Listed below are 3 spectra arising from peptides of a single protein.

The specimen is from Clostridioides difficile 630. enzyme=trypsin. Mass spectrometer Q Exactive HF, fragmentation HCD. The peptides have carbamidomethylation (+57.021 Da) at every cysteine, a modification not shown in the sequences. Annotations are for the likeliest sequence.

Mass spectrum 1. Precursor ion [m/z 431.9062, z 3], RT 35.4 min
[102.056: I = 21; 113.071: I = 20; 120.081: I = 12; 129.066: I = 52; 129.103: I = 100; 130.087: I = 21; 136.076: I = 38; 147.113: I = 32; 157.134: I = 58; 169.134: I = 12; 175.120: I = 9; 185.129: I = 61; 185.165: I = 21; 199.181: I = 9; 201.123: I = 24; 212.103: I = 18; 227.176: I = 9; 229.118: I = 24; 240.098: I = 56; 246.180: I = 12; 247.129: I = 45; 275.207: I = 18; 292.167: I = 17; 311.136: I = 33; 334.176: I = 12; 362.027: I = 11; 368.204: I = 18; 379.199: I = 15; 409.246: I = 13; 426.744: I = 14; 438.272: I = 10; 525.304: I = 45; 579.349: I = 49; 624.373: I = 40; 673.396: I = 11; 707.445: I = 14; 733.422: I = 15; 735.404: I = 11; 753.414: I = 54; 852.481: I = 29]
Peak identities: 147.113 y1; 275.207 y2; 438.272 y3; 525.304 y4; 624.373 y5; 753.414 y6; 852.481 y7; 426.744 y7 2+; 129.103 y1-H2O; 130.087 y1-NH3; 735.404 y6-H2O; 368.204 y6-H2O 2+; 240.098 b2-H2O; 311.136 b3-H2O; 102.056 a1; 157.134 internal AL-CO; 185.129 internal AL; 201.123 internal VE-CO; 229.118 internal VE; 292.167 internal YK; 379.199 internal SYK; 136.076 imm Y
Likeliest peptide: EQALVEVSYKK, 0.99

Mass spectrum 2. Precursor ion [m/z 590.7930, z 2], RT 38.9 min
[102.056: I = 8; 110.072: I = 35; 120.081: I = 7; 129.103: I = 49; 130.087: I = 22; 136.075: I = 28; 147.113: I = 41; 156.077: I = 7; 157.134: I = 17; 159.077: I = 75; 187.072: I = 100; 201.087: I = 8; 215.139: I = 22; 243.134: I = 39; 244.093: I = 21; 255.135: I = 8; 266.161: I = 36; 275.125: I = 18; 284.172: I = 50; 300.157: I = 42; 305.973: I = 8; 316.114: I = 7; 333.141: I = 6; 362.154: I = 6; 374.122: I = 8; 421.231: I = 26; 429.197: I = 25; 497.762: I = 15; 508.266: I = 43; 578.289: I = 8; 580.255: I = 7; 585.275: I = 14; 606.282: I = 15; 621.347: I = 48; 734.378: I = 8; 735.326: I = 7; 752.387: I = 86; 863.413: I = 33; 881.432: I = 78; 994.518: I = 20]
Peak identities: 147.113 y1; 284.172 y2; 421.231 y3; 508.266 y4; 621.347 y5; 752.387 y6; 881.432 y7; 994.518 y8; 497.762 y8 2+; 187.072 b2; 300.157 b3; 429.197 b4; 129.103 y1-H2O; 130.087 y1-NH3; 266.161 y2-H2O; 734.378 y6-H2O; 863.413 y7-H2O; 159.077 a2; 215.139 internal LE-CO; 243.134 internal LE; 275.125 internal HH; 102.056 imm E; 110.072 imm H
Likeliest peptide: DALEMLSHHK, 0.99

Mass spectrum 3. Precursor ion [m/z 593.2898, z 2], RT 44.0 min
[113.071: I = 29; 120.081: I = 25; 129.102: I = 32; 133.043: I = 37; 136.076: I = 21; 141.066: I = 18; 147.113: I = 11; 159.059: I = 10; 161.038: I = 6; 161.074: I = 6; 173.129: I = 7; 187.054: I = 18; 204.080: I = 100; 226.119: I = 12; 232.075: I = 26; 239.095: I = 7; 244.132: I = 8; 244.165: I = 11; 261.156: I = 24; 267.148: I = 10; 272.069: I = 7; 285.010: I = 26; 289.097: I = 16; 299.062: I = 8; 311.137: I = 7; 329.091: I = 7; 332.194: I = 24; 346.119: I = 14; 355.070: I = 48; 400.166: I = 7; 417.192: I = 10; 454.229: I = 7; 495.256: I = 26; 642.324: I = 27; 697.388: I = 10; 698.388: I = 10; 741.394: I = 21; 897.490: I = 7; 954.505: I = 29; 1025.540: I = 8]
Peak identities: 147.113 y1; 261.156 y2; 332.194 y3; 495.256 y4; 642.324 y5; 741.394 y6; 897.490 y8; 954.505 y9; 1025.540 y10; 232.075 b2; 289.097 b3; 346.119 b4; 129.102 y1-H2O; 244.132 y2-NH3; 133.043 a1; 204.080 a2; 311.137 internal FY; 120.081 imm F; 136.076 imm Y
Likeliest peptide: CAGGVVFYANK, 0.99

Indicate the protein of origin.
Hydrolase, NUDIX family (CD630_07900, Q189Y6).

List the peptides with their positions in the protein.
CAGGVVFYANK (6-16), DALEMLSHHK (110-119), EQALVEVSYKK (120-130).

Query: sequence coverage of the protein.
The sequence coverage is 32 of 147 residues, equal to 22%.